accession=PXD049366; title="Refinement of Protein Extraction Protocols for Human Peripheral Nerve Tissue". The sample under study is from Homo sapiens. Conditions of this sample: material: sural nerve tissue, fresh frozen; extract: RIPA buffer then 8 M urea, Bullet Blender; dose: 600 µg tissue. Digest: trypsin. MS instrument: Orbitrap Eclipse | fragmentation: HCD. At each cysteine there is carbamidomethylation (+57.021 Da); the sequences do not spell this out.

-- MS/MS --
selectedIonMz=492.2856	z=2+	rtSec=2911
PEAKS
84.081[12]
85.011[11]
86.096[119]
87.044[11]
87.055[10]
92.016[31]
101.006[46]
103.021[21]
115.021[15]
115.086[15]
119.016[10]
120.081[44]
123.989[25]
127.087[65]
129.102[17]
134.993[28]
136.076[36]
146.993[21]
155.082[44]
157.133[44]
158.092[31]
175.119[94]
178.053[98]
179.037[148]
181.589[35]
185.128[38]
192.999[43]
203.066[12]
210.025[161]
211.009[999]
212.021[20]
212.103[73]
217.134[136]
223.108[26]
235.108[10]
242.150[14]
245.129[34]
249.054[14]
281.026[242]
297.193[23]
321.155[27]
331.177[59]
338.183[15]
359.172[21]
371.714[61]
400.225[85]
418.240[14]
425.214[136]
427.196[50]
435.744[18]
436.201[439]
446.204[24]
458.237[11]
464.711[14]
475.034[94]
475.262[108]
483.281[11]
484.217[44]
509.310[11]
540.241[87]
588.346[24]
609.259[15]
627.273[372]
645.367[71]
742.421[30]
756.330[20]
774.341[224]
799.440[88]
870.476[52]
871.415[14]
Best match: IAGPGLGSGVR, confident, 99%
Formula: C42H74N14O13
Order taken from the database: S8-V10
Peak assignments:
y(1): 175.119
y(4): 418.240
y(5): 475.262
y(6): 588.346
y(7): 645.367
y(8): 742.421
y(8)^2+: 371.714
y(9): 799.440
y(9)^2+: 400.225
y(10): 870.476
y(10)^2+: 435.744
b(2): 185.128
b(3): 242.150
b(6): 509.310
y(1)-NH3: 158.092
y(5)-NH3: 458.237
a(2): 157.133
precursor-H2O^2+: 483.281
immonium L/I: 86.096
Likely interfering peptide: GGPFSDSYR/2 at m/z 493.22, with b(3) 212.103, y(2) 338.183, b(4) 359.172, y(3) 425.214, b(5) 446.204, y(4) 540.241, y(5) 627.273, y(6) 774.341